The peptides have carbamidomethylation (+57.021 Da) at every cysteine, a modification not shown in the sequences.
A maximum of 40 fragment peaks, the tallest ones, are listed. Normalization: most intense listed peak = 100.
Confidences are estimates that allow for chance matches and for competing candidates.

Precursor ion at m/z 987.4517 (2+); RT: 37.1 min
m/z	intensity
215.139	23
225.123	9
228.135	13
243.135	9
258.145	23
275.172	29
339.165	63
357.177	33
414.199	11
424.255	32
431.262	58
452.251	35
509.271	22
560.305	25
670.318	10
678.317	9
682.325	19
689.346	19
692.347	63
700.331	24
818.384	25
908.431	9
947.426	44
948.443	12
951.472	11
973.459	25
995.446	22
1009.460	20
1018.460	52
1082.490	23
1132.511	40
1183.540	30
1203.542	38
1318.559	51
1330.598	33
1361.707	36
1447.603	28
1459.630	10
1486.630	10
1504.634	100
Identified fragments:
a2 215.139
b2-H2O 225.123
VQ internal 228.135
b2 243.135
y2-NH3 258.145
y2 275.172
b4-H2O 339.165
b4 357.177
EGVQ internal 414.199
y4 431.262
b5-H2O 452.251
b6-H2O 509.271
y5 560.305
y6 689.346
y7 818.384
y8 947.426
b11-H2O 1009.460
y9 1018.460
y10 1132.511
y11 1203.542
y12 1318.559
y13 1447.603
y14-H2O 1486.630
y14 1504.634
Suggested sequence: ELGGLGEDANAEEEEGVQK
Assignment confidence: firm
PTMs: none
Theoretical neutral mass: 1972.8862 Da
Explained intensity: 68%
Cleavages seen: 14 of 18
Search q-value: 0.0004
Source protein: Protein canopy homolog 3 (Cnpy3, Q9DAU1)
Observed mass: 1972.889 Da
Order not fixed by the main ion series: E1-L2, G16-V17, Q18-K19

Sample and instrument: The sample under study is from Mus musculus. Conditions of this sample: medium: heavy lysine (13C6-lysine) diet. The peptides result from digestion with trypsin. These are HCD spectra acquired on Q Exactive.